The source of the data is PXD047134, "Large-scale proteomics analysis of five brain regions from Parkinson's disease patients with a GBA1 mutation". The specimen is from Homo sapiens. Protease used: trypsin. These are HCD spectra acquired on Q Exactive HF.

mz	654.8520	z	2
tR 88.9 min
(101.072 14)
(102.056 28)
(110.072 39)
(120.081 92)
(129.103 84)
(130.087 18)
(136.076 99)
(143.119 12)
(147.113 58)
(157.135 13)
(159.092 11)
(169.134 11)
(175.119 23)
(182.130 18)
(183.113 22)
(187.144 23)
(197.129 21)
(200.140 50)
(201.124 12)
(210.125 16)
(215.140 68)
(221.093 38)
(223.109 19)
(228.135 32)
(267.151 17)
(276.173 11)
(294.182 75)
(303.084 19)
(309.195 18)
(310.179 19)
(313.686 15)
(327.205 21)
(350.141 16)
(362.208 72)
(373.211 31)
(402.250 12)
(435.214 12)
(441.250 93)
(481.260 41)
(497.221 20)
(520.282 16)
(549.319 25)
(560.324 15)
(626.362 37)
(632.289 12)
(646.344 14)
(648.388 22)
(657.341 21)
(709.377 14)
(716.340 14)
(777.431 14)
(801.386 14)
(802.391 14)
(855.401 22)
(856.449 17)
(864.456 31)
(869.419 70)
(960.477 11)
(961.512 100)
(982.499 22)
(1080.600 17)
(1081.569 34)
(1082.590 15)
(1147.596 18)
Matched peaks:
120.081  imm. F
129.103  y1-H2O
869.419  y7
147.113  y1
200.140  a2
110.072  imm. H
1081.569  y9
228.135  b2
373.211  y3
102.056  imm. E
982.499  y8
657.341  y5
327.205  b3
497.221  int PDHF
310.179  b3-NH3
130.087  y1-NH3
309.195  b3-H2O
210.125  b2-H2O
520.282  y4
101.072  a1
646.344  parent-NH3(2+)
435.214  y7(2+)
Ranked matches:
1. QVVLPDHFPEK [near certain]
Chemical formula: C61H93N15O17 | Calculated monoisotopic mass: 1307.6874 Da | Precursor error: +1.6 ppm | Intensity explained: 38% | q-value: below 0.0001 | Protein: BTB/POZ domain-containing protein KCTD16 (KCTD16, Q68DU8) | Organism: Homo sapiens | Observed mass: 1307.689 Da
Another precursor seems to contribute: YGEPSEVFINR, 2+, precursor 655.82. Ions: y1 175.119, b2 221.093, y3 402.250, y4 549.319, y5 648.388, y6 777.431, y8 961.512